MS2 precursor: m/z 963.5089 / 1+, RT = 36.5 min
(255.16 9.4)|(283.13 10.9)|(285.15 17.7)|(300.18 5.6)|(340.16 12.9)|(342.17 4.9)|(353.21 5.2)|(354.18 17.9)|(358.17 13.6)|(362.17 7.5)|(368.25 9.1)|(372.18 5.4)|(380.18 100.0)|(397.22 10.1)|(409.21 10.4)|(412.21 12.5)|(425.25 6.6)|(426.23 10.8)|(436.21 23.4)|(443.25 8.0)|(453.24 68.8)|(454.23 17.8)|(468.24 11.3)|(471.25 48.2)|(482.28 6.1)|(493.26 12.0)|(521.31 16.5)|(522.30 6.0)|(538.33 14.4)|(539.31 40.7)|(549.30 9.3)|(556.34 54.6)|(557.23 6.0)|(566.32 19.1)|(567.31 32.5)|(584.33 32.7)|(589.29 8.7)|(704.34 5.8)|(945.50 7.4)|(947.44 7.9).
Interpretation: SVINGLPTY (high)
Bonds covered: 4 of 8; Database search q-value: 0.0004; Protein: E3 ubiquitin-protein ligase MSL2 (MSL2, Q9HCI7); Protein positions: 189-197; Species: Homo sapiens; Measured neutral mass: 962.502 Da
Annotated peaks:
283.13 → y_2
380.18 → y_3
493.26 → y_4
300.18 → b_3
471.25 → b_5
584.33 → b_6
362.17 → y_3-H2O
453.24 → b_5-H2O
454.23 → b_5-NH3
566.32 → b_6-H2O
567.31 → b_6-NH3
443.25 → a_5
556.34 → a_6
945.50 → parent-H2O
285.15 → internal-ING

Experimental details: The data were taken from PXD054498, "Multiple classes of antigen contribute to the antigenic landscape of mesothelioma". Species: Homo sapiens. The sample: material: pleural effusion cells; clinical group: epithelioid malignant pleural mesothelioma; extract: HLA class I peptides (W6/32 immunoprecipitation). The peptides under study were measured in the absence of a protease digestion step. The instrument used was Bruker Daltonics timsTOF series.